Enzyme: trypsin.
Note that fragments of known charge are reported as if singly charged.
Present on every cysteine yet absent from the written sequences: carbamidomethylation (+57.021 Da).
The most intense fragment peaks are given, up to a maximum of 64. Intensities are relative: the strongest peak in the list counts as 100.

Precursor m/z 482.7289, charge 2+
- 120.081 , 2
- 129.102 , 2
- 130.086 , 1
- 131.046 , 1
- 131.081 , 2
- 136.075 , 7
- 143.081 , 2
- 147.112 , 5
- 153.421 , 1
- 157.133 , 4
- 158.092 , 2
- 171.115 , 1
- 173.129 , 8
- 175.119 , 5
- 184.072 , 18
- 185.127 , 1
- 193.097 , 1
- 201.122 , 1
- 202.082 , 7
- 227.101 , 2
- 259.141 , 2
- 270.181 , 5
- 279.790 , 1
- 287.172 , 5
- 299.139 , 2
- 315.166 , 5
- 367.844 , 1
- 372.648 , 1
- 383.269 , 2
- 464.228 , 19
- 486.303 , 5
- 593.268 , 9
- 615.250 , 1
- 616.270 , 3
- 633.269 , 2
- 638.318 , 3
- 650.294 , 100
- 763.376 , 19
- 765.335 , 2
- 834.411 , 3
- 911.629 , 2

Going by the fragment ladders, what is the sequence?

The precursor has m/z 482.7289 and charge 2+, which gives a neutral mass of 963.443 Da.

y ions, from the C-terminus, starting at water plus a proton (19.018):
y1 175.119: +156.101 = R
y? 464.228: +289.109 = a gap that this step does not resolve
y? 593.268: +129.040 = E
y? 650.294: +57.026 = G
y? 763.376: +113.082 = L/I
y? 834.411: +71.035 = A
From: last y ion; to: whole peptide (MH+); difference: 130.04 = S with the terminal +43.01

The b-ion series, read from the N-terminus, with a start of 1.007 (one proton):
b1 131.046: +130.039 = S with the terminal +43.01
b2 202.082: +71.036 = A
b3 315.166: +113.084 = L/I

Together the steps give (+43.01)-SALGE{289.109}R, with each open stretch written as its mass. Each L may be isoleucine.

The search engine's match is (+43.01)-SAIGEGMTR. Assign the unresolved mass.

The gap of 289.109 is GMT, calculated 289.110.
Peptide mass: 963.444 Da (calculated).

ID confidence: highly likely, 90%
Identified fragments: 650.29 -> y6+, 763.38 -> y7+, 464.23 -> y4+, 184.07 -> b2-H2O+, 593.27 -> y5+, 202.08 -> b2+, 287.17 -> a3+, 315.17 -> b3+, 175.12 -> y1+, 157.13 -> int(AI-CO), 834.41 -> y8+, 259.14 -> y2-NH3+, 633.27 -> y6-NH3+, 158.09 -> y1-NH3+, 171.12 -> int(IG), 185.13 -> int(AI), 131.05 -> b1+